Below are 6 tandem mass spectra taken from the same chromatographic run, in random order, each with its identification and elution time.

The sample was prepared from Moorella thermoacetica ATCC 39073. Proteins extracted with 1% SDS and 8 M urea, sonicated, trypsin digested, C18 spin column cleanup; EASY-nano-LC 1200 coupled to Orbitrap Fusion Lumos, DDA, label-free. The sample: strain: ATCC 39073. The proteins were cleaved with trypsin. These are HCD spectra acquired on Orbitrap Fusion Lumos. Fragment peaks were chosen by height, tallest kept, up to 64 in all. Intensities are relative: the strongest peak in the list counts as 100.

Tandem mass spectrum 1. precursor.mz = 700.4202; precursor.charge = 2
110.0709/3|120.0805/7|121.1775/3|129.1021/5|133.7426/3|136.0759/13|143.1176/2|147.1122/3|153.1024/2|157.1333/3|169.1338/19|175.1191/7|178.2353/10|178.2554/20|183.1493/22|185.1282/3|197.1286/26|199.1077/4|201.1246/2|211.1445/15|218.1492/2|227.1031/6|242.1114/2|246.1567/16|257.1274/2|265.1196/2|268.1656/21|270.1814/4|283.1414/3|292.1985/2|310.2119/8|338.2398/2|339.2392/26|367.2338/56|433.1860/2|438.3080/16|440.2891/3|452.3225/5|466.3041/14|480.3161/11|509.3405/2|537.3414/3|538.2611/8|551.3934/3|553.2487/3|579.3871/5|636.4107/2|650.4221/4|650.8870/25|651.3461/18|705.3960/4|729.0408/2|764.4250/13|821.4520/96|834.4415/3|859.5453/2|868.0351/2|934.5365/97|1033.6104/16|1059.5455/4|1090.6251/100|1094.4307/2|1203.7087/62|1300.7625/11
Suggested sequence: VPLGVIGIIYEAR
Conf.: confident, 99%
Ion assignments:
mz,ion
1090.6251,y(10)
934.5365,y(8)
821.4520,y(7)
1203.7087,y(11)
367.2338,b(4)
197.1286,b(2)
339.2392,a(4)
650.8870,y(12)++
183.1493,int. PL-CO
268.1656,int. PLG
169.1338,a(2)
651.3461,y(5)
438.3080,a(5)
1033.6104,y(9)
246.1567,y(2)
211.1445,int. PL
466.3041,b(5)
764.4250,y(6)
136.0759,imm(Y)
480.3161,int. PLGVI
1300.7625,y(12)
538.2611,y(4)
310.2119,b(3)
175.1191,y(1)
579.3871,b(6)
270.1814,int. LGV
551.3934,a(6)
537.3414,int. PLGVIG
292.1985,b(3)-H2O
636.4107,b(7)
tR = 103.6 min

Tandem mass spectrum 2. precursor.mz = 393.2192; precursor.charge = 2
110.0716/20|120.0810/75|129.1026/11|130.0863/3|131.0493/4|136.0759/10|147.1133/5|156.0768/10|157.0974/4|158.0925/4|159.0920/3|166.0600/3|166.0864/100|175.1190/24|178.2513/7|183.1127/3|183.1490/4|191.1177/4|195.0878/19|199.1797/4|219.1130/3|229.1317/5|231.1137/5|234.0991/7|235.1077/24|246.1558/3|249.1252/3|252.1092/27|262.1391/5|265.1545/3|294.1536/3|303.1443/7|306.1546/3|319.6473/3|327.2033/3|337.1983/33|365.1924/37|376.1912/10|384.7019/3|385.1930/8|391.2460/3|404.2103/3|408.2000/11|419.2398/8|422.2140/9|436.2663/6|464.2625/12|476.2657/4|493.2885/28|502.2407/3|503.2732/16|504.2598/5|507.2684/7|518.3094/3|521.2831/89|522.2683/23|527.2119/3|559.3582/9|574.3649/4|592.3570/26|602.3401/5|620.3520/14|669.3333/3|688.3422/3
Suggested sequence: HGGIVGVF
Conf.: confident, 99%
Ion assignments:
mz,ion
166.0864,y(1)
521.2831,b(6)
120.0810,imm(F)
365.1924,b(4)
337.1983,a(4)
493.2885,a(6)
252.1092,b(3)
592.3570,a(7)
110.0716,imm(H)
195.0878,b(2)
503.2732,b(6)-H2O
620.3520,b(7)
464.2625,b(5)
129.1026,int. VG-CO
234.0991,b(3)-H2O
436.2663,a(5)
602.3401,b(7)-H2O
157.0974,int. VG
384.7019,p-NH3++
265.1545,y(2)
327.2033,int. GGIV
tR = 56.5 min

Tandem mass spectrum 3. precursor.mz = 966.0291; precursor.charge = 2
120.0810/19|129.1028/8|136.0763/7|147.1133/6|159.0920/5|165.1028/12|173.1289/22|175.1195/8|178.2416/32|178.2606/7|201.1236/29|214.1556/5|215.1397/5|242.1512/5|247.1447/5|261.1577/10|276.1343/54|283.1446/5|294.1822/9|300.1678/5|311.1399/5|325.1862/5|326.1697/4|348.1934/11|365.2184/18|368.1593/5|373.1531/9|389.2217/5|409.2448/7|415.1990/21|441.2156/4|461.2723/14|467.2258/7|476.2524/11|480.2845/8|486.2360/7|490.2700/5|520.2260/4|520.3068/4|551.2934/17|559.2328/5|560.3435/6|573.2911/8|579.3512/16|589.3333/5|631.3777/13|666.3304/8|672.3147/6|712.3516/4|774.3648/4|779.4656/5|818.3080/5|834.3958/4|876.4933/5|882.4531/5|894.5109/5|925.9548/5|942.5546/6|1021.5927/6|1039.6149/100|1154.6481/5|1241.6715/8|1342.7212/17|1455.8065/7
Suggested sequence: TVFQITSDPPTIAVSINK
Conf.: confident, 99%
Ion assignments:
mz,ion
1039.6149,y(10)
276.1343,int. FQ
201.1236,b(2)
173.1289,a(2)
120.0810,imm(F)
1342.7212,y(13)
579.3512,int. PPTIAV
461.2723,y(4)
631.3777,y(6)
476.2524,b(4)
348.1934,b(3)
261.1577,y(2)
1241.6715,y(12)
129.1028,y(1)-H2O
480.2845,int. PPTIA
1455.8065,y(14)
409.2448,int. PPTI
1021.5927,y(10)-H2O
147.1133,y(1)
942.5546,y(9)
560.3435,y(5)
1154.6481,y(11)
589.3333,b(5)
490.2700,int. FQIT
242.1512,int. QI
247.1447,int. VF
389.2217,int. FQI
215.1397,int. IT
214.1556,int. QI-CO
520.3068,y(10)++
tR = 94.2 min

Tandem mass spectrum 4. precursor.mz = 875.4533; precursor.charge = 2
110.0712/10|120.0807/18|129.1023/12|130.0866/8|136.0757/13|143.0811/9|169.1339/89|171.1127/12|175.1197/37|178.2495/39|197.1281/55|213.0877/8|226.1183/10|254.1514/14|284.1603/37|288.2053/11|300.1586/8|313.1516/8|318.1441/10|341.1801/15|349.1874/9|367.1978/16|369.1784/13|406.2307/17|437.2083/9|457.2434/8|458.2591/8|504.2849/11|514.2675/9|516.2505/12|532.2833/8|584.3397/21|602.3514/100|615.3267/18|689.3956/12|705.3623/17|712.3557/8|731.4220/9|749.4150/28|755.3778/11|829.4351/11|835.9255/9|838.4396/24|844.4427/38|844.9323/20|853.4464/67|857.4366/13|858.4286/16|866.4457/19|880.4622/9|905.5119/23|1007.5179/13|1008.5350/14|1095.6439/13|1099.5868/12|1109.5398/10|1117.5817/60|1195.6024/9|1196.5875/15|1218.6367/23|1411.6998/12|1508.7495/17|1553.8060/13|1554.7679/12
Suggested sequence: PVSTFTPDGVFPVGTTK
Conf.: confident, 99%
Ion assignments:
mz,ion
602.3514,y(6)
169.1339,a(2)
1117.5817,y(11)
197.1281,b(2)
284.1603,b(3)
749.4150,y(7)
905.5119,y(9)
1218.6367,y(12)
584.3397,y(6)-H2O
866.4457,p-H2O++
120.0807,imm(F)
406.2307,y(4)
367.1978,b(4)-H2O
254.1514,int. PVG
1553.8060,y(15)
369.1784,int. PDGV
129.1023,y(1)-H2O
1099.5868,y(11)-H2O
504.2849,a(5)
514.2675,b(5)-H2O
712.3557,b(7)-H2O
532.2833,b(5)
130.0866,y(1)-NH3
213.0877,int. PD
tR = 78.8 min

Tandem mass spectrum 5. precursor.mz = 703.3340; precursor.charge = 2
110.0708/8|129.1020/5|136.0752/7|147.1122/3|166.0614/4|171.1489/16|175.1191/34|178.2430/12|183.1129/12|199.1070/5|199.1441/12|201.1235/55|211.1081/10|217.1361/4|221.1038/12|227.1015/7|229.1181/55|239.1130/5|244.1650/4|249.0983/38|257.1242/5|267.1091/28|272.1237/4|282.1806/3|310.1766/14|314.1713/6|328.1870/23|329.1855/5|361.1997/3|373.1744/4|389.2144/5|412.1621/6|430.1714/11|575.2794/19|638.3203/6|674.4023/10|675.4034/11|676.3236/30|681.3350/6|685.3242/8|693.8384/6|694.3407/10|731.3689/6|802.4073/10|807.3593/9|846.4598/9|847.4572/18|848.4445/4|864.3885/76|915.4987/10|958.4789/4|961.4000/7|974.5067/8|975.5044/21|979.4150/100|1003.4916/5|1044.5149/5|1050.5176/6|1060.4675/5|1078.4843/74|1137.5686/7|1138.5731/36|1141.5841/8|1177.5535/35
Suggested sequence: EVVVN(deam)GMTGEVDR
Conf.: confident, 99%
Ion assignments:
mz,ion
979.4150,y(9)
864.3885,y(8)
1078.4843,y(10)
229.1181,b(2)
201.1235,a(2)
1177.5535,y(11)
175.1191,y(1)
676.3236,y(6)
328.1870,b(3)
575.2794,y(5)
171.1489,int. VV-CO
310.1766,b(3)-H2O
199.1441,int. VV
211.1081,b(2)-H2O
807.3593,y(7)
961.4000,y(9)-H2O
314.1713,int. VVN(deam)
389.2144,y(3)
1060.4675,y(10)-H2O
272.1237,int. VN(deam)G
tR = 48.8 min

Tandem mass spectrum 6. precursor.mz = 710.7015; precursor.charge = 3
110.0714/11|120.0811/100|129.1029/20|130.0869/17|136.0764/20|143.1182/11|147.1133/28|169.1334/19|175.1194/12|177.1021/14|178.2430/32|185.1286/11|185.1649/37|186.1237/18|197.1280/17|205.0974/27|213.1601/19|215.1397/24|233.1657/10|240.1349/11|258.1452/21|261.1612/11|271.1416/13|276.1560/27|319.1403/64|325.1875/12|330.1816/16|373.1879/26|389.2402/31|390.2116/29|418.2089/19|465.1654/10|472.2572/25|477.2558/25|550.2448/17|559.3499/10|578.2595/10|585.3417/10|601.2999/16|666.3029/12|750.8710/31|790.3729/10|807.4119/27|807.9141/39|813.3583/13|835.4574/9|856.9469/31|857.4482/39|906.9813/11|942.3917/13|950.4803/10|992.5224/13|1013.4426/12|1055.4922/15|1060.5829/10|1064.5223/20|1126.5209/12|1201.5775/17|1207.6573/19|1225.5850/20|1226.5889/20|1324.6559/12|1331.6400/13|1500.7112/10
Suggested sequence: FGNVVLGIEHNDFEAVLEK
Conf.: confident, 99%
Ion assignments:
mz,ion
120.0811,imm(F)
319.1403,b(3)
857.4482,y(15)++ M+1
807.9141,y(14)++ M+1
185.1649,int. VL-CO
389.2402,y(3)
750.8710,y(13)++
856.9469,y(15)++
390.2116,a(4)
147.1133,y(1)
205.0974,b(2)
276.1560,y(2)
807.4119,y(14)++
258.1452,y(2)-H2O
129.1029,y(1)-H2O
1064.5223,y(9)
418.2089,b(4)
213.1601,int. VL
1201.5775,y(10)
130.0869,y(1)-NH3
601.2999,y(10)++
177.1021,a(2)
271.1416,int. GNV
110.0714,imm(H)
559.3499,y(5)
950.4803,y(8)
835.4574,y(7)
tR = 96.0 min